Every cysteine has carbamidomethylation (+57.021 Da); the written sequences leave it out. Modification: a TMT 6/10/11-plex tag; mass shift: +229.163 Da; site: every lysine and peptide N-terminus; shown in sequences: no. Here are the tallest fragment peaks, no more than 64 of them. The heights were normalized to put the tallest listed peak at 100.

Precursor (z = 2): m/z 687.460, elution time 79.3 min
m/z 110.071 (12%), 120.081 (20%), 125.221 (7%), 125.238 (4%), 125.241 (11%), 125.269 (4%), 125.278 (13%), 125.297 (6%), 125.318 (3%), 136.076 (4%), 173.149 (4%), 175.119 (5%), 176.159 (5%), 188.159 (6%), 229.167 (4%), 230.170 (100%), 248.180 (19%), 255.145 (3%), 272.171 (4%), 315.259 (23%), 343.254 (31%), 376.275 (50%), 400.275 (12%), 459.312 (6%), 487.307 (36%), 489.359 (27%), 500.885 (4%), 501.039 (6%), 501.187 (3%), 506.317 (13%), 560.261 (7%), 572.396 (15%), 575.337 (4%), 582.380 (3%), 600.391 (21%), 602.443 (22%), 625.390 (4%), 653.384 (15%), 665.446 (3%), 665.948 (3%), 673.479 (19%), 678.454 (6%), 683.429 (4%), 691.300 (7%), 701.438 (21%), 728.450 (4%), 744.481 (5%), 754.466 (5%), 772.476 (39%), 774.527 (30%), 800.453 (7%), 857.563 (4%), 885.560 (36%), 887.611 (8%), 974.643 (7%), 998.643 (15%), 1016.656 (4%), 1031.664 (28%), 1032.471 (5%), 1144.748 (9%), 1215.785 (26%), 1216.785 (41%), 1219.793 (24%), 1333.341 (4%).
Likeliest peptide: LGSITALLK
Probability: 0.99
PTMs: only the fixed ones
Monoisotopic mass: 1372.9059 Da
Matched intensity: 64%
Cleavages seen: 8 of 8
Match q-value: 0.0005
Protein's organism: Gadus morhua
What each peak is: y1 at 376.28 | y2 at 489.36 | y3 at 602.44 | y4 at 673.48 | y5 at 774.53 | y6 at 887.61 | y7 at 974.64 | y8 at 1031.66 | b1 at 343.25 | b2 at 400.28 | b3 at 487.31 | b4 at 600.39 | b5 at 701.44 | b6 at 772.48 | b7 at 885.56 | b8 at 998.64 | b4-H2O at 582.38 | b5-H2O at 683.43 | b6-H2O at 754.47 | a1 at 315.26 | a3 at 459.31 | a4 at 572.40 | a6 at 744.48 | a7 at 857.56 | p-H2O(2+) at 678.45 | whole tag at 230.17

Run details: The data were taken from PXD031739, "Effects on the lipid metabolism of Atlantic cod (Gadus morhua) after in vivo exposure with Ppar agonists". Organism(s): Gadus morhua. Sample conditions: material: liver. The sample was digested using trypsin. Setup: Q Exactive, HCD.